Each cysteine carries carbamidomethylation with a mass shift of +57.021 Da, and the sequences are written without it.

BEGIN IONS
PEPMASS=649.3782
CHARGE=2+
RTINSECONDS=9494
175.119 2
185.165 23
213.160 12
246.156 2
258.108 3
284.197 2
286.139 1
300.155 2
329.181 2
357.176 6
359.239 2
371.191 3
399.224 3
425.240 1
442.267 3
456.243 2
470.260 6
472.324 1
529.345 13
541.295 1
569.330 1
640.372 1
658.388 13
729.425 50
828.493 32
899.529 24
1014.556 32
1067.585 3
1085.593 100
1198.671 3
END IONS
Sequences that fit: {"VIADAVAEGLIAR": 0.60, "VIADAVAEGLLAR": 0.40}
The sequence fits with Ile and with Leu.
Explained peaks, assuming the first: y1 at 175.12, a2 at 185.17, b2 at 213.16, y2 at 246.16, internal-ADA at 258.11, b3 at 284.20, internal-DAV at 286.14, internal-IAD at 300.16, internal-ADAV at 357.18, y3 at 359.24, internal-IADA at 371.19, b4 at 399.22, a5 at 442.27, b5 at 470.26, y4 at 472.32, y5 at 529.35, b6 at 569.33, y6 at 658.39, y7 at 729.43, y8 at 828.49, y9 at 899.53, y10 at 1014.56, y11-H2O at 1067.59, y11 at 1085.59, y12 at 1198.67

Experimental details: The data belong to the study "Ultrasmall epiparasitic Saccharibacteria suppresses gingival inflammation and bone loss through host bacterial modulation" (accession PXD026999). The material is from Schaalia odontolytica. The sample: material: cell wall; medium: brain heart infusion (BHI) broth; time: 24 h growth; extract: mutanolysin-released cell wall proteins. The protease used was trypsin. Acquisition was done on Orbitrap Fusion.